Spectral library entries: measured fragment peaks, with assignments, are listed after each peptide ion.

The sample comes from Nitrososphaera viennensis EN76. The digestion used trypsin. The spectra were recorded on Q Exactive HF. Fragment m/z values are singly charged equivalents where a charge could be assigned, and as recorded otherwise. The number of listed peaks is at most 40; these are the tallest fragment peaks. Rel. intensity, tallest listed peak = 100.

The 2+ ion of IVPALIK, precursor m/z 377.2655
(70.066 5.9) imm P; (72.081 14.2) imm V; (84.081 4.8) imm K-17; (85.065 1.7); (86.097 46.3) imm L/I
(93.054 1.5); (102.055 1.7); (120.081 1.9); (129.102 4.7) y1-18; (130.086 2.2) y1-17
(136.076 2.1); (141.102 2.4); (147.113 5.4) y1; (149.023 1.4); (169.097 9.5)
(173.128 4.5); (175.119 3.4); (185.165 36.3) a2; (209.117 1.7); (210.102 1.4)
(210.114 1.9); (213.159 9.1) b2; (260.197 4.0) y2; (280.911 54.2); (282.181 24.4) int. PAL
(298.921 100.0); (338.882 3.8); (346.696 3.6); (356.893 4.6); (358.888 14.4)
(359.063 3.7); (367.270 5.8); (373.281 3.9) y3; (374.903 3.7); (395.265 4.6) int. PALI
(444.316 3.0) y4; (541.370 50.7) y5; (554.304 2.5); (693.367 5.0); (752.418 5.8)
How sure: firm

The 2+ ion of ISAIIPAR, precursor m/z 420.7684
(71.086 8.1); (72.081 18.6); (85.102 4.9); (86.097 15.6) imm L/I; (143.118 8.2)
(149.023 6.4); (171.113 8.4); (173.128 8.6) a2; (175.119 2.2) y1; (183.113 2.8) b2-18
(201.123 3.8) b2; (254.146 7.3) b3-18; (272.160 2.6) b3; (272.172 2.3); (325.223 2.0)
(327.700 2.0); (343.208 3.4) y3; (363.219 5.2); (385.256 1.9); (389.210 2.8)
(412.225 3.5); (456.292 3.1) y4; (472.287 19.5); (569.376 2.9) y5; (571.355 6.5)
(640.413 6.2) y6; (663.368 3.8); (672.403 13.9); (727.445 6.9) y7; (733.393 21.0)
(743.440 5.7); (759.408 1.9); (759.434 5.1); (775.444 3.4); (797.425 23.6)
(801.460 3.1); (802.442 4.3); (819.468 9.8); (824.428 2.5); (841.451 100.0)
How sure: firm

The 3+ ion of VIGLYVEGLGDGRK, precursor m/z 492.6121
(115.087 11.3); (120.081 13.9); (129.102 10.5) y1-18; (133.076 21.6); (136.076 76.9) imm Y
(143.081 7.8); (143.118 24.3) int. IG-28; (147.113 7.1) y1; (171.113 15.3) int. IG; (185.165 100.0) a2
(210.231 6.9); (213.160 20.9) b2; (219.149 12.2); (229.118 9.1) int. VE; (235.144 22.0) int. YV-28
(246.145 15.9); (247.144 21.6); (263.139 12.0) int. YV; (270.181 9.8) b3; (289.155 7.4)
(334.176 51.1) int. GLY; (360.235 27.2) y3; (374.236 8.2); (433.244 8.3) int. GLYV; (532.284 38.1) y5
(574.294 8.0); (616.370 14.4); (645.366 6.7) y6; (702.389 68.1) y7; (703.334 5.3)
(731.392 24.0); (813.421 26.2) y8-18; (831.432 94.2) y8; (844.480 11.1); (854.509 30.9)
(930.500 58.1) y9; (985.393 7.5); (1093.563 49.9) y10; (1263.669 52.4) y12; (1376.752 7.1) y13
How sure: firm

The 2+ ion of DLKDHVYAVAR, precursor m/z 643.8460
(129.102 62.7); (147.113 7.8); (156.066 7.0); (157.133 4.2); (158.069 4.2)
(158.964 8.7); (174.076 9.6); (175.119 12.5) y1; (186.064 6.9); (201.123 14.1) a2
(218.149 7.9); (244.129 4.3) int. KD; (246.156 5.2) y2; (253.093 4.1) int. DH; (281.128 5.3)
(416.262 8.2) y4; (472.240 10.0) b4; (487.253 12.8); (493.815 4.7); (511.826 6.8)
(520.786 5.8) y9-18^2; (570.210 4.3); (579.325 29.8) y5; (580.294 8.5); (583.319 7.7)
(609.299 5.4) b5; (625.345 7.3); (626.330 4.0); (634.835 6.1) p-18^2; (635.329 5.8) p-17^2
(651.333 4.6); (678.393 26.4) y6; (708.364 7.4) b6; (815.451 48.3) y7; (930.479 58.5) y8
(973.447 5.5); (1058.567 8.5); (1058.575 32.7) y9; (1171.655 21.5) y10; (1286.689 100.0) p
How sure: firm

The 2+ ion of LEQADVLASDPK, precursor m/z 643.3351
(100.112 6.1); (101.071 35.6) imm Q; (102.055 8.0) imm E; (129.102 14.4) y1-18; (147.113 10.2) y1
(158.964 22.9); (200.103 8.2) int. QA; (215.139 63.6) a2; (226.156 13.1) y2-18; (240.098 9.8) int. EQ-18
(243.134 31.8) b2; (244.166 100.0) y2; (258.108 8.0) int. EQ; (315.130 8.3) int. QAD; (369.177 12.2)
(371.193 16.6) b3; (387.187 5.5) int. LASD; (398.830 8.3); (399.224 7.0) int. ADVL; (414.846 20.6)
(416.840 9.8); (426.162 8.3); (446.224 11.8) y4; (452.856 8.6); (457.756 5.8)
(492.817 43.8); (510.256 10.0); (510.828 70.2); (517.262 32.5) y5; (630.346 41.2) y6
(635.788 17.8); (672.355 6.7); (729.414 16.5) y7; (782.368 18.7); (800.377 6.0)
(844.440 32.1) y8; (915.477 45.6) y9; (1025.526 24.4) y10-18; (1026.511 17.4) y10-17; (1043.538 32.6) y10
How sure: firm